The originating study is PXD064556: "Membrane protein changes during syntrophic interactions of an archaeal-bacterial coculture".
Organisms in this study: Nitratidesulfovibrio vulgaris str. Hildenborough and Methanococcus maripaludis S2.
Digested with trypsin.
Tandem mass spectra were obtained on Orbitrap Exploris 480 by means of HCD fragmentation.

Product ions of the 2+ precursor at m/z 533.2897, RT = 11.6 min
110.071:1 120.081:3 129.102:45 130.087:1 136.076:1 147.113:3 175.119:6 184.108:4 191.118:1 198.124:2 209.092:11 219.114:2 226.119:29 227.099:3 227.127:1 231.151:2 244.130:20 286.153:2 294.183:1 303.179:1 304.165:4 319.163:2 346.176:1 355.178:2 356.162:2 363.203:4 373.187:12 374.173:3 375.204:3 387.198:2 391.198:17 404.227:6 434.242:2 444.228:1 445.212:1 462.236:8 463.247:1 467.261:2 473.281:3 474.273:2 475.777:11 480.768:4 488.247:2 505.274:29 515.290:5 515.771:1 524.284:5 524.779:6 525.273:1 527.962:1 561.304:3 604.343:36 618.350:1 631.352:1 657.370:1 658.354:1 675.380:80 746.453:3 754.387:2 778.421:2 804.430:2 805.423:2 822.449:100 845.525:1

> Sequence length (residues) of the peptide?
The peptide is 9 residues long.

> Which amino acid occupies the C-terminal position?
It is arginine (R).

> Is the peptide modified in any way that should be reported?
No.

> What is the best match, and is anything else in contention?
DKFAVTTQR
Confidence in the match: secure

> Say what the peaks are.
120.081 [imm. F], 175.119 [y_1], 191.118 [internal FA-CO], 219.114 [internal FA], 226.119 [b_2-H2O], 244.130 [b_2], 286.153 [y_2-NH3], 303.179 [y_2], 363.203 [a_3], 373.187 [b_3-H2O], 374.173 [b_3-NH3], 387.198 [y_3-NH3], 391.198 [b_3], 404.227 [y_3], 434.242 [a_4], 444.228 [b_4-H2O], 445.212 [b_4-NH3], 462.236 [b_4], 467.261 [y_8-NH3++], 475.777 [y_8++], 488.247 [y_4-NH3], 505.274 [y_4], 524.284 [parent-H2O++], 524.779 [parent-NH3++], 561.304 [b_5], 604.343 [y_5], 657.370 [y_6-H2O], 658.354 [y_6-NH3], 675.380 [y_6], 805.423 [y_7-NH3], 822.449 [y_7]